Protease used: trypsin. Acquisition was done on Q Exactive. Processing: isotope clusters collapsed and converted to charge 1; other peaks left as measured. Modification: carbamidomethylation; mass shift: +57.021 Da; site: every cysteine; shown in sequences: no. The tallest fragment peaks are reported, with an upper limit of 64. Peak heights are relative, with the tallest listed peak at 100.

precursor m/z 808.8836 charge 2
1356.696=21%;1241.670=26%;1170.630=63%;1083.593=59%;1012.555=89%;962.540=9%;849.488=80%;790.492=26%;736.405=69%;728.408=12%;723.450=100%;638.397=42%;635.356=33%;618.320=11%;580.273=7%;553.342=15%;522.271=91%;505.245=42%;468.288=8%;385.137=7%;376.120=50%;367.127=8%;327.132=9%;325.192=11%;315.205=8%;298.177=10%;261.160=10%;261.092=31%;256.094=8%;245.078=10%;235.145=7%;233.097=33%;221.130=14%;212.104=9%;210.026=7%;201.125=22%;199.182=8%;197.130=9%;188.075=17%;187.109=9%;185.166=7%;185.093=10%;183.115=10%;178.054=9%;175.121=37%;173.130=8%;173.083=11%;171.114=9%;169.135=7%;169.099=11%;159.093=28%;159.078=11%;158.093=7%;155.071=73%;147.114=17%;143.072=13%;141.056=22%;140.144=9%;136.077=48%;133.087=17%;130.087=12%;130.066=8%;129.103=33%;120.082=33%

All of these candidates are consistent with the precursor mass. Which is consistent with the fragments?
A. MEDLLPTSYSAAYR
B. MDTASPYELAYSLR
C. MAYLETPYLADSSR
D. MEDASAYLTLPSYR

(D)

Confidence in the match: secure, 99%
Peak labels: 136.08 -> imm Y, 158.09 -> y1-NH3, 159.08 -> internal AS, 175.12 -> y1, 185.09 -> internal PS, 233.10 -> a2, 245.08 -> internal ED, 261.09 -> b2, 298.18 -> internal LPS, 376.12 -> b3, 505.25 -> y4-NH3, 522.27 -> y4, 635.36 -> y5, 736.41 -> y6, 849.49 -> y7, 1012.56 -> y8, 1083.59 -> y9, 1170.63 -> y10, 1241.67 -> y11, 1356.70 -> y12